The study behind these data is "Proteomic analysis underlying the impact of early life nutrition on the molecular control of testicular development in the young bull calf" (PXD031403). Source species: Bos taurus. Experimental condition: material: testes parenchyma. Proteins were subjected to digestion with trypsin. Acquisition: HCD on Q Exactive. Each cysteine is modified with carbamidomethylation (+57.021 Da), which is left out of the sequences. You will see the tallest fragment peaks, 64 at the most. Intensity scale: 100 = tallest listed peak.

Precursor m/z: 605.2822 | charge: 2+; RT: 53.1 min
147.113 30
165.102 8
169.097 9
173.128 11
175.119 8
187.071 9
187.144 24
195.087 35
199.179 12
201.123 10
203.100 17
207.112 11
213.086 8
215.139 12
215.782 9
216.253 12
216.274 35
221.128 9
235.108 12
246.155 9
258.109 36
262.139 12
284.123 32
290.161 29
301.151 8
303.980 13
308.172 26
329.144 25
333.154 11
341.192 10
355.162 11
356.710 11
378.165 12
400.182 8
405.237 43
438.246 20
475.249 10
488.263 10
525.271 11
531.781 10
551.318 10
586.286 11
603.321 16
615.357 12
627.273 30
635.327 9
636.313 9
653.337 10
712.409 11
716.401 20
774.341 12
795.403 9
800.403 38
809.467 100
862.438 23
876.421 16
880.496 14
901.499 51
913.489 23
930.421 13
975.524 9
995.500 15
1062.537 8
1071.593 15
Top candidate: EGFCLQNVDK
Conf.: high, 90%
Not ruled out: none
Chemical formula: C51H80N14O18S | Calculated monoisotopic mass: 1208.5496 Da | Matched intensity: 8% | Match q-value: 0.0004 | Protein match: Ribosomal protein S6 kinase (RPS6KA5, A0AAA9T7Z7) | Residues: 723-732 | Species: Bos taurus | Residues whose order the peaks leave open: E1-G2, C4-Q6, N7-V8
Peak identities:
147.113 30 y1
165.102 8 none
169.097 9 none
173.128 11 none
175.119 8 none
187.071 9 b2
187.144 24 none
195.087 35 none
199.179 12 none
201.123 10 none
203.100 17 none
207.112 11 none
213.086 8 none
215.139 12 none
215.782 9 none
216.253 12 none
216.274 35 none
221.128 9 none
235.108 12 none
246.155 9 none
258.109 36 none
262.139 12 y2
284.123 32 none
290.161 29 none
301.151 8 none
303.980 13 none
308.172 26 none
329.144 25 none
333.154 11 none
341.192 10 none
355.162 11 none
356.710 11 none
378.165 12 none
400.182 8 none
405.237 43 none
438.246 20 none
475.249 10 y4
488.263 10 none
525.271 11 none
531.781 10 none
551.318 10 none
586.286 11 y5-NH3
603.321 16 none
615.357 12 none
627.273 30 none
635.327 9 none
636.313 9 none
653.337 10 none
712.409 11 none
716.401 20 none
774.341 12 none
795.403 9 none
800.403 38 none
809.467 100 none
862.438 23 none
876.421 16 y7
880.496 14 none
901.499 51 none
913.489 23 none
930.421 13 none
975.524 9 none
995.500 15 none
1062.537 8 none
1071.593 15 none
Probable co-eluting peptide: ADAAAPPPPFVR (2+, m/z 604.83): 175.119 -> y1, 258.109 -> b3, 329.144 -> b4, 400.182 -> b5, 615.357 -> y5, 712.409 -> y6, 809.467 -> y7, 880.496 -> y8